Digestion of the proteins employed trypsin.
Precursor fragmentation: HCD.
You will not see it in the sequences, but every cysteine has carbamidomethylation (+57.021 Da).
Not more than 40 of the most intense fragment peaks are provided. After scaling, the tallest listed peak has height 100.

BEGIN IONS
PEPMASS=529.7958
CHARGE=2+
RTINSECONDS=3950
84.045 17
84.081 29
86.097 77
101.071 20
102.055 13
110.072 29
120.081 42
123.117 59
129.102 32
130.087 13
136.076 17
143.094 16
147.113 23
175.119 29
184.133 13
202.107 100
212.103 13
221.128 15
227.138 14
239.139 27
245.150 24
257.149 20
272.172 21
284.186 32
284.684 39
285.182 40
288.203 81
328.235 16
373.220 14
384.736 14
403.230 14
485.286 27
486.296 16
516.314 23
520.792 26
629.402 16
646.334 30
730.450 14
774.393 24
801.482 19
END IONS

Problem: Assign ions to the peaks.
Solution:
84.05,immonium E-H2O
86.10,immonium L/I
101.07,a1
102.06,immonium E
175.12,y1
288.20,y2
403.23,y3
516.31,y4
520.79,precursor-H2O^2+
629.40,y5
730.45,y6
801.48,y7

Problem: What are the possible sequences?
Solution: QEATLLDLR
How sure: 0.99

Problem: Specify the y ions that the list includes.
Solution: y1, y2, y3, y4, y5, y6 and y7.

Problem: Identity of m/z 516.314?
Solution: mz=516.314; ion=y4; description=the last 4 residues (LDLR), charge 1+

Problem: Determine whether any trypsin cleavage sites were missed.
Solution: Count: 0.

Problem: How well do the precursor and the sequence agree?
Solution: Taking 529.7957 as the calculated m/z, the error equals +0.3 ppm.